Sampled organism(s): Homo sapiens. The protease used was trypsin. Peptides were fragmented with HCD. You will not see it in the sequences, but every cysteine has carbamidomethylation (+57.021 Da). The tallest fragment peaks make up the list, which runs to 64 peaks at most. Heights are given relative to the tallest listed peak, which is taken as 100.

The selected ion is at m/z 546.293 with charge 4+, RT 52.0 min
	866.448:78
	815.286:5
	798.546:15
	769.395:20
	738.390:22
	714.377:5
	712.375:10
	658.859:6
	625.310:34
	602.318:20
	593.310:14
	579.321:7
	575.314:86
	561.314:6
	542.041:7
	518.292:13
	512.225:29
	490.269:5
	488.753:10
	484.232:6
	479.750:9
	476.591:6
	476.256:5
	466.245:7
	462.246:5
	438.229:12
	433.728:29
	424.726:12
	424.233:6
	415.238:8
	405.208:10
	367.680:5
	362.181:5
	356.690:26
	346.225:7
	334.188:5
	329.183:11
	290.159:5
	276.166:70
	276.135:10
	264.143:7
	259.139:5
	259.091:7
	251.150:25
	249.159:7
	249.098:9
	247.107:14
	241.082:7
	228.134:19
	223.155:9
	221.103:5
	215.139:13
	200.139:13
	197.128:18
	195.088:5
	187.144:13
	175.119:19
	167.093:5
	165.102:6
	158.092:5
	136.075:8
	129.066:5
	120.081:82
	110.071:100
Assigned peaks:
175.119 y1 +R
276.166 y2 +T
405.208 y3 +E
518.292 y4 +L
575.314 y5 +G
712.375 y6 +H
356.690 y6²⁺
769.395 y7 +G
866.448 y8 +P
433.728 y8²⁺
490.269 y9²⁺ +L
247.107 b2 +[+42.0106]-GF
512.225 b4 +QH
625.310 b5 +L
738.390 b6 +L
438.229 b7²⁺ +H
488.753 b8²⁺ +T
602.318 b10²⁺ +LN
658.859 b11²⁺ +L
158.092 y1-NH3
259.139 y2-NH3
424.726 y8-H2O²⁺
714.377 y13-NH3²⁺
479.750 b8-H2O²⁺
484.232 a4
542.041 p-NH3⁴⁺
167.093 internal-GH-CO
187.144 internal-TL-CO
195.088 internal-GH
197.128 internal-TL-H2O
200.139 internal-LN-CO
215.139 internal-TL
223.155 internal-HL-CO
228.134 internal-LN
251.150 internal-HL
276.135 internal-FQ
329.183 internal-TLN
462.246 internal-PGHGL
110.071 immonium H
120.081 immonium F
Call: [+42.0106]-GFQHLLHTLNLPGHGLETR [0.99]
Calculated monoisotopic mass: 2181.1443 Da
Intensity explained: 84%
Source protein: Kallistatin (SERPINA4, P29622)
Protein positions: 120-138
Residues the ladder does not order: G1-F2, Q3-H4, L9-N10